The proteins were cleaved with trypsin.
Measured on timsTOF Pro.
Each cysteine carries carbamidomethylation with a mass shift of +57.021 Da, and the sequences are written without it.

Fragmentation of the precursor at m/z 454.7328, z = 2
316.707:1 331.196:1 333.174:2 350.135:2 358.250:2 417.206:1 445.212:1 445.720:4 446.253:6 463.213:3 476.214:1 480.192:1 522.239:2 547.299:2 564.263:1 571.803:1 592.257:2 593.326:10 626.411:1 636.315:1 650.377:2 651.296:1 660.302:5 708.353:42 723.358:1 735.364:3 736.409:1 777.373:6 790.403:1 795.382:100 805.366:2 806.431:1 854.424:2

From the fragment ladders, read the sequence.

Neutral precursor mass: 907.451 Da, from m/z 454.7328 at charge 2+.

y ions: C-terminus first, starting mass water plus a proton (19.018):
y(n) 333.174: +314.156 = possibly K + W, or Q + W (order not shown)
y(n) 446.253: +113.079 = L/I
y(n) 593.326: +147.073 = F
y(n) 708.353: +115.027 = D
y(n) 795.382: +87.029 = S
Last y ion to MH+: 113.08 = L/I

What the steps support is LSDFL<314.156>; they leave the rest open. I and L are not distinguished.

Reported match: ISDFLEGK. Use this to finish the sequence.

EGK weighs 314.159, for the gap of 314.156.
Its calculated mass is 907.465 Da, and the precursor gives 907.451.

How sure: 0.99
Fragment assignments:
y3 333.17
y4 446.25
y5 593.33
y6 708.35
y7 795.38
b4 463.21
y7-H2O 777.37
b4-H2O 445.21